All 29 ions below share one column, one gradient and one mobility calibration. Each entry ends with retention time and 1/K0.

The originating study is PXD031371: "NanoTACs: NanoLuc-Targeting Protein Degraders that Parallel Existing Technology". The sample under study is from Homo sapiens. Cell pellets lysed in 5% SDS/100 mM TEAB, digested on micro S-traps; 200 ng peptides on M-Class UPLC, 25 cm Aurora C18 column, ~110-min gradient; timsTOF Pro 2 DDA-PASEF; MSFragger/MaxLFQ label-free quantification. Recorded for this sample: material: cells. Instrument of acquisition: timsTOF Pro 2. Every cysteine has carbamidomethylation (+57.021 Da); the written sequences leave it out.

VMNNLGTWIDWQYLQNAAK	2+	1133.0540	107.5	1.206
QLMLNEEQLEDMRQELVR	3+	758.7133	95.6	0.957
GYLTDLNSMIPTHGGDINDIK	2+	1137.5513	94.7	1.269
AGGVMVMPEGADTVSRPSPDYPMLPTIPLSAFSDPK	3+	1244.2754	107.9	1.140
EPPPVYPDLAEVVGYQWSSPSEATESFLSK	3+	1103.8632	111.8	1.142
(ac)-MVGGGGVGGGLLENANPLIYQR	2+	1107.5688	108.3	1.370
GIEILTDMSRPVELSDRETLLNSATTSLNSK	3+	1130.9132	99.3	1.164
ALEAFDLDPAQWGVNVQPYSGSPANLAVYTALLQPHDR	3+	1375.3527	113.9	1.198
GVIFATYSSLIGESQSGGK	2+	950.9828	96.1	1.191
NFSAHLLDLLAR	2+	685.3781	96.1	1.014
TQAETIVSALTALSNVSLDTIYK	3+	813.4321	116.8	1.025
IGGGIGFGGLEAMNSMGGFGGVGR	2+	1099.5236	103.7	1.205
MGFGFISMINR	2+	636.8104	99.6	0.919
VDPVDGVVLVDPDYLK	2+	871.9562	99.4	1.072
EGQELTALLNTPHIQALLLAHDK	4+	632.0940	100.5	0.890
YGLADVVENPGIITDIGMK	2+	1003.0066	107.3	1.153
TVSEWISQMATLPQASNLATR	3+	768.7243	104.7	0.981
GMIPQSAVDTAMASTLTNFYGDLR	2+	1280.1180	111.2	1.315
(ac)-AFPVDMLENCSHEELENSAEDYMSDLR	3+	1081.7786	111.0	1.116
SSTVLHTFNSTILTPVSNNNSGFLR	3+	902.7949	94.8	0.982
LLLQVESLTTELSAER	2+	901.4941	101.2	1.094
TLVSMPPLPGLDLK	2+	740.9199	103.1	0.973
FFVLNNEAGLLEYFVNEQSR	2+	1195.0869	113.7	1.249
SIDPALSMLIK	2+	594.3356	94.5	0.880
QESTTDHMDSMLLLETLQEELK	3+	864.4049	108.5	0.972
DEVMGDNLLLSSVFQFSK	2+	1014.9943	113.1	1.161
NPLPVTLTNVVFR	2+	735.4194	98.6	0.996
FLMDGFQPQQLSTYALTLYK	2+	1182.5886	111.2	1.224
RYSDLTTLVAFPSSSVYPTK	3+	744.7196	94.1	1.027